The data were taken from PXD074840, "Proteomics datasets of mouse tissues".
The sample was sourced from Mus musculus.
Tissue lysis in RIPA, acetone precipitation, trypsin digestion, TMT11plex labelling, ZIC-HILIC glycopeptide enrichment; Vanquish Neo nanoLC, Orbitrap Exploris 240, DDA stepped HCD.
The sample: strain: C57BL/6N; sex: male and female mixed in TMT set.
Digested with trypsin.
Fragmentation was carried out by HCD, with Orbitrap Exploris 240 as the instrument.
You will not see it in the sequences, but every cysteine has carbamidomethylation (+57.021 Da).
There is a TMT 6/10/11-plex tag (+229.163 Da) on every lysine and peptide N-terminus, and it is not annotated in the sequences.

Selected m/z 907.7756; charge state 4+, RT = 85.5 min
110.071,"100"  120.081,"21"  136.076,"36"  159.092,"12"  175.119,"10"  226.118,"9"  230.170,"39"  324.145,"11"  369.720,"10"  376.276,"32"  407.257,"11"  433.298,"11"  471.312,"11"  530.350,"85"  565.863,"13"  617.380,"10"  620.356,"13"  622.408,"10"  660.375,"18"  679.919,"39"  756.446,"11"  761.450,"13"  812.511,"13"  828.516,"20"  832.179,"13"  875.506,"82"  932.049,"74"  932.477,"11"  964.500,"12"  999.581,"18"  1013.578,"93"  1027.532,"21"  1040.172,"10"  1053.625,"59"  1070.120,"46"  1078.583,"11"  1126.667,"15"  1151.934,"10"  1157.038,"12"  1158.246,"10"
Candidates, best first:
1. TLTDLKLDYLDLYLIHWPQGLQPGK, 0.99
Mods: only the fixed ones | Elemental formula: C163[13C]12H274N35[15N]3O44 | Monoisotopic mass: 3627.0685 Da | Precursor error: +1.3 ppm | Matched intensity: 79% | Bonds covered: 16 of 24 | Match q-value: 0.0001 | Source protein: Aldose reductase-related protein 2 (Akr1b8, P45377) | Residues: 96-120 | Precursor neutral mass: 3627.073 Da | Residues whose order the peaks leave open: T1-D4, L5-K6, L10-D11, P18-Q19, G20-Q22
Annotation:
ion	m/z
immonium H	110.071
immonium Y	136.076
immonium W	159.092
int. PQ	226.118
cleaved tag	230.170
int. HW	324.145
y1	376.276
y2	433.298
y3	530.350
b6++	565.863
y9++	620.356
b7++	622.408
b4	660.375
b8++	679.919
b9++	761.450
y6	828.516
b11++	875.506
b12++	932.049
b13++	1013.578
y8	1053.625
b14++	1070.120
b15++	1126.667